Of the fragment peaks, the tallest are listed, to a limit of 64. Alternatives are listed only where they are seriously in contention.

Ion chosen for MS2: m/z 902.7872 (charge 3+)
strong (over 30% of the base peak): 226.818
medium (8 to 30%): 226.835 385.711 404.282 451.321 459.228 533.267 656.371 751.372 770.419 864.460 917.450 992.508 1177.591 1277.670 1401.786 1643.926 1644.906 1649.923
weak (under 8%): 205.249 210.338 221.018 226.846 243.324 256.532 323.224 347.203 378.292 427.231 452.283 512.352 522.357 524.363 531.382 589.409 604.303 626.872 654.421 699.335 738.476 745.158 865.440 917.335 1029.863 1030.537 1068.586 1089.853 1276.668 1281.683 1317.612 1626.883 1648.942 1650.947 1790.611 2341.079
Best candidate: [TMTpro]-FGFNM[Oxidation]IDDGLVGQQLFAGEATR - 99%
Modifications: a TMTpro tag on the N-terminus and oxidation on M5; Formula: C114[13C]7H185N29[15N]2O37S; Calculated mass: 2705.3444 Da; Mass error: -1.7 ppm; Matched intensity: 28%; Backbone bonds with an ion: 14 of 21; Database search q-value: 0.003; Protein: 1,4-dihydroxy-2-naphthoyl-CoA synthase (menB, Q6MHP8); Location: 248-269; Protein's organism: Bdellovibrio bacteriovorus
Peak annotations:
347.203,y3
427.231,int. GQQL
452.283,b1
533.267,y5
604.303,y6
656.371,b3
751.372,y7
770.419,b4
864.460,y8
917.450,b5
992.508,y9
1030.537,b6
1177.591,y11
1276.668,y12
1317.612,b9

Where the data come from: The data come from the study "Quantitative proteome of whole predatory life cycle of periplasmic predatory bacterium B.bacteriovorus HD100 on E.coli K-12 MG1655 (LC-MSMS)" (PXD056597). The analysed material came from Bdellovibrio bacteriovorus HD100. Sample conditions: strain: HD100 and K-12 MG1655; material: cell pellet; genotype: wild type; medium: Ca/HEPES buffer. Digestion enzyme: trypsin. These spectra were measured on Orbitrap Fusion Lumos.